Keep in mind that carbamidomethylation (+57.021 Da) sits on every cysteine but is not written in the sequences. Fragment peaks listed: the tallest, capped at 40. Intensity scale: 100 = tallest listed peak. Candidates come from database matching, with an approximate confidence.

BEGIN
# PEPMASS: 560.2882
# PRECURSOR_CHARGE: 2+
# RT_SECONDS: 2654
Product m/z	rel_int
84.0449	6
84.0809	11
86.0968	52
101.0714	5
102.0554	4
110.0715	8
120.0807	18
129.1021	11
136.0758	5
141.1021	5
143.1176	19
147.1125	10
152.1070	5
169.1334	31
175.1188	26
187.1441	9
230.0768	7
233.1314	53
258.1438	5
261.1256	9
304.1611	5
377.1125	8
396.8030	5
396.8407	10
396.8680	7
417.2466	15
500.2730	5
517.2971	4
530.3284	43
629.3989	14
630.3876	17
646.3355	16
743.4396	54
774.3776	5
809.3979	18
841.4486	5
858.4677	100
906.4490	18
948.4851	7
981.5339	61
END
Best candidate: DNM(ox)ILQIEK
Chance of being right: 99%
Mods: oxidation on M3
Chemical formula: C47H82N12O17S
Share of listed intensity explained: 18%
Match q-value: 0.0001
Measured neutral mass: 1118.562 Da
Assigned peaks:
immonium E-H2O: 84.0449
immonium K-NH3: 84.0809
immonium L/I: 86.0968
immonium Q: 101.0714
immonium E: 102.0554
y1-H2O+: 129.1021
y1+: 147.1125
b2+: 230.0768
y2-H2O+: 258.1438
b3+: 377.1125
y4-NH3+: 500.2730
y4+: 517.2971
Further peaks fit a co-eluting peptide: M(ox)IDNVLIER (2+, m/z 559.80): y1+ 175.1188, b2+ 261.1256, y2+ 304.1611, y3+ 417.2466, y4+ 530.3284, y5+ 629.3989, y6+ 743.4396, y7+ 858.4677

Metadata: Sample organism: Schistosoma mansoni. Sample details: material: esophageal fragment of adult worm; time: adult, 45 days after mouse infection. Protease used: trypsin. The peptides were measured on Q Exactive HF.